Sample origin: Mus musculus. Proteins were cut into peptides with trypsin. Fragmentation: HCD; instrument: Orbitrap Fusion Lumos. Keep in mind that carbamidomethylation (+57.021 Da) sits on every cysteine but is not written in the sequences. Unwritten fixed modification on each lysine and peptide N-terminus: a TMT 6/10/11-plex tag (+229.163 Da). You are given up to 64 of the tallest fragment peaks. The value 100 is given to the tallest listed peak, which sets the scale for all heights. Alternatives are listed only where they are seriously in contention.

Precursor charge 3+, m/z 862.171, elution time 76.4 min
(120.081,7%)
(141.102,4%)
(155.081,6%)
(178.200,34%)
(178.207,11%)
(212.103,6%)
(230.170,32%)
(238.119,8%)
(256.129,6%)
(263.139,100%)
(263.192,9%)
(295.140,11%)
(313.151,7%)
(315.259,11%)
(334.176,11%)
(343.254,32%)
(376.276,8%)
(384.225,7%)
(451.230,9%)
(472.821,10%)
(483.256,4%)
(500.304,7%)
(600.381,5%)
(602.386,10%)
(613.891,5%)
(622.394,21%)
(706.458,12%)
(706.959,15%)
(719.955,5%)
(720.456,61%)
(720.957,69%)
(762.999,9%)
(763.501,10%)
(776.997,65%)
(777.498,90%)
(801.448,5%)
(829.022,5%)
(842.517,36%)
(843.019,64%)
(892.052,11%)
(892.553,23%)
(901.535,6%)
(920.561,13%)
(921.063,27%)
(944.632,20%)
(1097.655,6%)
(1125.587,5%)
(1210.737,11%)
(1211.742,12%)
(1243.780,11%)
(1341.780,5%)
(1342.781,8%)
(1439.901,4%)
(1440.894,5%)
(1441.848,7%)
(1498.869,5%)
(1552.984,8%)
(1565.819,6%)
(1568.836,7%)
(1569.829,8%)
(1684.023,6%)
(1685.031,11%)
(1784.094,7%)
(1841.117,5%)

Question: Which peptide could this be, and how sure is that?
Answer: LPFKPTTPVIMVGPGTGVAPF (confidence 0.99)

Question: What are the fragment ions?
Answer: imm F (120.081), int. GP (155.081), int. GPG (212.103), whole tag (230.170), int. PGT-18 (238.119), int. PGT (256.129), y2 (263.139), int. GPGT (313.151), a1 (315.259), y3 (334.176), b1 (343.254), b4^2 (472.821), int. PGTGVA (483.256), int. PFK (602.386), b7^2 (622.394), b9^2 (720.456), b9^2 M+1 (720.957), b10^2 (776.997), b10^2 M+1 (777.498), b11^2 (842.517), b11^2 M+1 (843.019), b12^2 (892.052), int. PFKPTT (901.535), b13^2 (920.561), b13^2 M+1 (921.063), b4 (944.632), b7 (1243.780), b9 (1439.901), b9 M+1 (1440.894), b10 (1552.984), b11 (1684.023), b11 M+1 (1685.031)

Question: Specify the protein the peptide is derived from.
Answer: NADPH--cytochrome P450 reductase (Por, P37040), residues 520 to 540.

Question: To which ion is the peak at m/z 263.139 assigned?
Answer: The peak at m/z 263.139 belongs to y2, i.e. the last 2 residues (PF), charge 1+.

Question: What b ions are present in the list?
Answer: b1, b4, b7, b9, b10, b11, b12 and b13.